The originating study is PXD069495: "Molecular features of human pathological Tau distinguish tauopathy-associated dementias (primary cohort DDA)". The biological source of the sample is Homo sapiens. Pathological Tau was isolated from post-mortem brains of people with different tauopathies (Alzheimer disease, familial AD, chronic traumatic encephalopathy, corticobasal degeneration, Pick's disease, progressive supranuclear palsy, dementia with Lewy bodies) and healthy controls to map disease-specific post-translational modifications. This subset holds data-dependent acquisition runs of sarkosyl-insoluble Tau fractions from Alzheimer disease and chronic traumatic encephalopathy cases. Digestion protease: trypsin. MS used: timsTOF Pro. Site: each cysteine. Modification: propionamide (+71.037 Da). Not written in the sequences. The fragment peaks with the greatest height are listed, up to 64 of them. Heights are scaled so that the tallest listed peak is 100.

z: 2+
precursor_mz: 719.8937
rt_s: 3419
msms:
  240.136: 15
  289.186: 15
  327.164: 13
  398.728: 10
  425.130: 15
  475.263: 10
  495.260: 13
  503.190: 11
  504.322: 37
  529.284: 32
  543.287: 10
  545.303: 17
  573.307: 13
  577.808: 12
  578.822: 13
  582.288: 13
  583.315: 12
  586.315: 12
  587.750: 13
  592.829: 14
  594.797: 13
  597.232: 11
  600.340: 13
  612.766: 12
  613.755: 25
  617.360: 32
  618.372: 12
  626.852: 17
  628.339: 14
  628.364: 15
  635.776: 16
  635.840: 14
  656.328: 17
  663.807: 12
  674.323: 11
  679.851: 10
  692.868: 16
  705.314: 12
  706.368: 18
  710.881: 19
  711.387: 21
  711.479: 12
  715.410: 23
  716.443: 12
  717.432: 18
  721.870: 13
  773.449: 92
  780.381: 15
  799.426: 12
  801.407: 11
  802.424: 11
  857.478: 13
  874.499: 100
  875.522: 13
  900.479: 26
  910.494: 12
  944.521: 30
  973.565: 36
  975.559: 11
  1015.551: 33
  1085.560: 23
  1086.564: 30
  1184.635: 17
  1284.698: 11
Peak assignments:
289.186	y3
545.303	y6
715.410	y8
857.478	y10
944.521	y11
1015.551	y12
635.840	y15^2
495.260	b6
582.288	b7
583.315	y14-H2O^2
710.881	prec-H2O^2
711.387	prec-H2O^2 isotope
Sequence: PASPAASAAGLAGQAAK, 80%
Observed mass: 1437.773 Da